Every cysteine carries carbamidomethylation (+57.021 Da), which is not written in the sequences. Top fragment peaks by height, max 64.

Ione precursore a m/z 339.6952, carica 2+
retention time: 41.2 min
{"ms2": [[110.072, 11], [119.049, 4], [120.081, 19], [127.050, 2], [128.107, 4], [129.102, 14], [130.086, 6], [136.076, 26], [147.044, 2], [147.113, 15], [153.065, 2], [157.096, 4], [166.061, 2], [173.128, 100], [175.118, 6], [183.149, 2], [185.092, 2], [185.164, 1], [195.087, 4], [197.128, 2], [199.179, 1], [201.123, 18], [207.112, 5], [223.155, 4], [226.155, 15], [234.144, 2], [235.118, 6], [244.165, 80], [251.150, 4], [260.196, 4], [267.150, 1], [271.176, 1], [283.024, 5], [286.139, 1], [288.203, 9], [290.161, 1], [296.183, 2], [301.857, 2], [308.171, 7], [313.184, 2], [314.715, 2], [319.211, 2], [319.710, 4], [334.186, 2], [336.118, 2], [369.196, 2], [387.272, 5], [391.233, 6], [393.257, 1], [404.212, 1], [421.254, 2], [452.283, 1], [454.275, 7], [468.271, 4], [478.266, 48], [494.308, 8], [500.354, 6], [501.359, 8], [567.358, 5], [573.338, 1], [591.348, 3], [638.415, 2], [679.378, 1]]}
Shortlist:
- SLSFPK 98%
Chemical formula: C32H51N7O9
Calculated monoisotopic mass: 677.3748 Da
Precursor mass error: +1.5 ppm
Intensity explained: 63%
Cleavages seen: 5 of 5
Order taken from the database: none
Fragment assignments: 147.11 (y1) | 244.17 (y2) | 391.23 (y3) | 478.27 (y4) | 591.35 (y5) | 201.12 (b2) | 129.10 (y1-18) | 130.09 (y1-17) | 226.16 (y2-18) | 573.34 (y5-18) | 173.13 (a2) | 120.08 (imm F)

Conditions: The sample is from Homo sapiens. Proteins were subjected to digestion with trypsin. Peptides were fragmented with HCD.